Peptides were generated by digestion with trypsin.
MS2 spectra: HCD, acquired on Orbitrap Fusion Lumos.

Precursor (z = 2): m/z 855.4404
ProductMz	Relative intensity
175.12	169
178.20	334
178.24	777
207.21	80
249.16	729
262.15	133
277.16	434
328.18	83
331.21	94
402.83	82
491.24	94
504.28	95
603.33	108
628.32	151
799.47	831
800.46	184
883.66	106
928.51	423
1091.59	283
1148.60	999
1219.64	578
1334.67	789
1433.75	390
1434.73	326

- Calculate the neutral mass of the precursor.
  1708.866 Da [(m/z − 1.00728) × 2].

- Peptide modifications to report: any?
  None to report.

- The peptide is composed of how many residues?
  The peptide is 15 residues long.

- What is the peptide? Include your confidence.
    YLVDAGYEPVVLESR (0.99)

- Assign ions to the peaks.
  y1 = 175.12, a2 = 249.16, y2 = 262.15, b2 = 277.16, b4 = 491.24, y4 = 504.28, y5 = 603.33, y7 = 799.47, y8 = 928.51, y9 = 1091.59, y10 = 1148.60, y11 = 1219.64, y12 = 1334.67, y13 = 1433.75

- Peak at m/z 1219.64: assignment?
  m/z 1219.64, ion y11, the last 11 residues (AGYEPVVLESR), charge 1+.

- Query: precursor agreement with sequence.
  The error is -0.6 ppm relative to the theoretical m/z of 855.4409.

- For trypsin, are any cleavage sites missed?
  None were missed.

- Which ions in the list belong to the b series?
  b2 and b4.